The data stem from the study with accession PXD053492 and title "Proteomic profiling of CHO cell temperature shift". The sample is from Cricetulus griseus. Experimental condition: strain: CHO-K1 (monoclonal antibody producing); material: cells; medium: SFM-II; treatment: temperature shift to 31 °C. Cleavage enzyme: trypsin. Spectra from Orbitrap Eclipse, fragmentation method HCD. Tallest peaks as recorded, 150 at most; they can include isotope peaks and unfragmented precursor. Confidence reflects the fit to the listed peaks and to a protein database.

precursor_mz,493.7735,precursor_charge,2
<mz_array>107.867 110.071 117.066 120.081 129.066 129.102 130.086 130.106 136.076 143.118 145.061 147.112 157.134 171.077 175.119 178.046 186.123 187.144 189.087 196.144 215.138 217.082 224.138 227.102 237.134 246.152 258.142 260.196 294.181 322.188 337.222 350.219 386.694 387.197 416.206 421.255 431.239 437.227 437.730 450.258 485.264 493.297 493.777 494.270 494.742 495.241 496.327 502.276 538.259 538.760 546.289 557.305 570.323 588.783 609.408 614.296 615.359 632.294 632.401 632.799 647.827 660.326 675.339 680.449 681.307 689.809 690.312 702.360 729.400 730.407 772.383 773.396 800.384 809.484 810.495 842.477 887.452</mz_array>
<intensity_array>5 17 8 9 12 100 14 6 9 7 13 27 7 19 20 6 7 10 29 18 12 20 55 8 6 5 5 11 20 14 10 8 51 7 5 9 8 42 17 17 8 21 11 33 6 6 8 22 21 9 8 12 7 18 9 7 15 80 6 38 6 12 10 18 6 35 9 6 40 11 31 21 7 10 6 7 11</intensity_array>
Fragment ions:
* 147.11 = y1
* 294.18 = y2
* 431.24 = y3
* 502.28 = y4
* 615.36 = y5
* 729.40 = y6
* 842.48 = y7
* 450.26 = y8++
* 145.06 = b2
* 258.14 = b3
* 485.26 = b5
* 129.10 = y1-H2O
* 130.09 = y1-NH3
* 117.07 = a2
* 322.19 = internal IAH
* 110.07 = imm. H
* 120.08 = imm. F
* 130.11 = y1-H2O isotope
* 730.41 = y6 isotope
ID: SGLNIAHFK
Match confidence: 0.99
Other candidates: none
Mods: none
Chemical formula: C45H71N13O12
Theoretical neutral mass: 985.5345 Da
Precursor mass error: -2.1 ppm
Bonds covered: 8 of 8
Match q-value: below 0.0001
Protein: Lanosterol 14-alpha demethylase (LOC100762189, G3GXG4)
Location: 161-169
Taxon: Cricetulus griseus
Precursor neutral mass: 985.532 Da